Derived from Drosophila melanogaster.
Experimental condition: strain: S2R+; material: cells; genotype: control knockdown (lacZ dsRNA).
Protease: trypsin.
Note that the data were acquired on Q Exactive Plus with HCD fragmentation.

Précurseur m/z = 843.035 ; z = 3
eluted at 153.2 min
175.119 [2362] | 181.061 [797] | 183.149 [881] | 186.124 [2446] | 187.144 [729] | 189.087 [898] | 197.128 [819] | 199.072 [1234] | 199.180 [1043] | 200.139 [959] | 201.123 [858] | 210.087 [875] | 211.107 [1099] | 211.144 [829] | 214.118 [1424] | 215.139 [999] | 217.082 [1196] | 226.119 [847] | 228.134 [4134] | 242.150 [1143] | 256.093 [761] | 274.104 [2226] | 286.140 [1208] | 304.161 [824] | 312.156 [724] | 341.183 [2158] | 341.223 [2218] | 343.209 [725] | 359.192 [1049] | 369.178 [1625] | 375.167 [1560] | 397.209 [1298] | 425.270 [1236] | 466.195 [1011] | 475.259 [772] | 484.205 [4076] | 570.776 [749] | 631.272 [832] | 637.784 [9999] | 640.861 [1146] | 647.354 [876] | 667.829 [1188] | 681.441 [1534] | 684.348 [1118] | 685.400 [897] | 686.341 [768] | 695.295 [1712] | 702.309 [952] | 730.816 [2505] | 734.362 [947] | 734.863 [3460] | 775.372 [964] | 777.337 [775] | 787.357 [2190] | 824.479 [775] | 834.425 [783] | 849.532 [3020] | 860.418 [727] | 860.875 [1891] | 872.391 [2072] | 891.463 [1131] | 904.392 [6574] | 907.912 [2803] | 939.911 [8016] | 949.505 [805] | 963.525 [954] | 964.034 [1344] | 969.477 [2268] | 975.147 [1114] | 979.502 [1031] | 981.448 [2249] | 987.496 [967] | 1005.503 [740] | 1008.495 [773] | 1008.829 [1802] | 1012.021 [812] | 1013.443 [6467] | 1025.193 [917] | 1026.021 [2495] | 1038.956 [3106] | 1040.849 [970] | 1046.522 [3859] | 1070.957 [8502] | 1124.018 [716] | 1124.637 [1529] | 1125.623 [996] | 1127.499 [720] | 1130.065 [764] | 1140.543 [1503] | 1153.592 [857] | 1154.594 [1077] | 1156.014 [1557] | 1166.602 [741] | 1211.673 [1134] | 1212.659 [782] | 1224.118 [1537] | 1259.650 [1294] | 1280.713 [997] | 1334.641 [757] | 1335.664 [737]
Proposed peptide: ESGLDFASM(ox)LADPERDEQSEER
ID confidence: 0.99
Mods: oxidation on M9; Chemical formula: C102H159N29O44S; Monoisotopic mass: 2526.0816 Da; Order not fixed by the main ion series: E1-S2, P13-D16, E17-E20
Fragment matches:
- 175.119: y1
- 189.087: a2
- 199.072: b2-H2O
- 217.082: b2
- 256.093: b3-H2O
- 274.104: b3
- 286.140: int(GLD)
- 304.161: y2
- 369.178: b4-H2O
- 397.209: int(LADP)
- 484.205: b5-H2O
- 631.272: b6-H2O
- 637.784: y10 2+
- 695.295: y11 2+
- 702.309: b7-H2O
- 730.816: y12 2+
- 777.337: y6
- 787.357: y13 2+
- 860.875: y14 2+
- 872.391: y15-CH4SO 2+
- 904.392: y15 2+
- 907.912: y16-CH4SO 2+
- 939.911: y16 2+
- 981.448: y17-CH4SO 2+
- 1013.443: y17 2+
- 1038.956: y18-CH4SO 2+
- 1070.957: y18 2+
- 1124.018: y20-CH4SO 2+
- 1127.499: y19 2+
- 1156.014: y20 2+